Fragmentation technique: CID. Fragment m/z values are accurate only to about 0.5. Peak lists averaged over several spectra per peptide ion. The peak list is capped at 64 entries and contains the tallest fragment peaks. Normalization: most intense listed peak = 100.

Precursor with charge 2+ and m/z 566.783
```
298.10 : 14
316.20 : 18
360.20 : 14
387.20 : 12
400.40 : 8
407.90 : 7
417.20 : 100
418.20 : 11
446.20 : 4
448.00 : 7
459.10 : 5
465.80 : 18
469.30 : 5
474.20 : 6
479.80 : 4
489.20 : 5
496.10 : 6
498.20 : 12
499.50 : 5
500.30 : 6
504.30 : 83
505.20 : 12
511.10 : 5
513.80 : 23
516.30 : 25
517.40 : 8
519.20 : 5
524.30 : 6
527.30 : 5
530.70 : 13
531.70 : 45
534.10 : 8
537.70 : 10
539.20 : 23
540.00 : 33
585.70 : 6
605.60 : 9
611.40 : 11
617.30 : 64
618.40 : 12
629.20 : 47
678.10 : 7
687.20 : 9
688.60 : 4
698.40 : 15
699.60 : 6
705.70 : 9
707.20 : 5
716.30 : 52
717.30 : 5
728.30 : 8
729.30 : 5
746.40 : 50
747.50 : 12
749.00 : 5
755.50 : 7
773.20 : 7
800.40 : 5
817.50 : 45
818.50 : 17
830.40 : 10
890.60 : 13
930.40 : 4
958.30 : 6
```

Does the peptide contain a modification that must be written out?
No modification to report.

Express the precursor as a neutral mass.
Result 1131.551 Da; calc: (m/z − 1.00728) × 2.

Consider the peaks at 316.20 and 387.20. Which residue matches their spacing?
Delta = 71.00; match: alanine (A) (residue mass 71.04).

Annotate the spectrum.
- 360.20: y3
- 417.20: y4
- 504.30: y5
- 617.30: y6
- 746.40: y7
- 817.50: y8
- 465.80: y9^2
- 316.20: b3
- 387.20: b4
- 516.30: b5
- 629.20: b6
- 716.30: b7
- 830.40: b9
- 728.30: y7-18
- 800.40: y8-17
- 298.10: b3-18
- 498.20: b5-18
- 611.40: b6-18
- 698.40: b7-18
- 418.20: y4 M+1
- 505.20: y5 M+1
- 517.40: b5 M+1
- 618.40: y6 M+1
- 699.60: b7-18 M+1
- 717.30: b7 M+1
- 747.50: y7 M+1
- 818.50: y8 M+1

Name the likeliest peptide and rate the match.
1) DSLAELSGGQR [99%]

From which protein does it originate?
Structural maintenance of chromosomes protein 2 (cut14, P41003), residues 1081 to 1091.

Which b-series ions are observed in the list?
b3, b4, b5, b6, b7 and b9.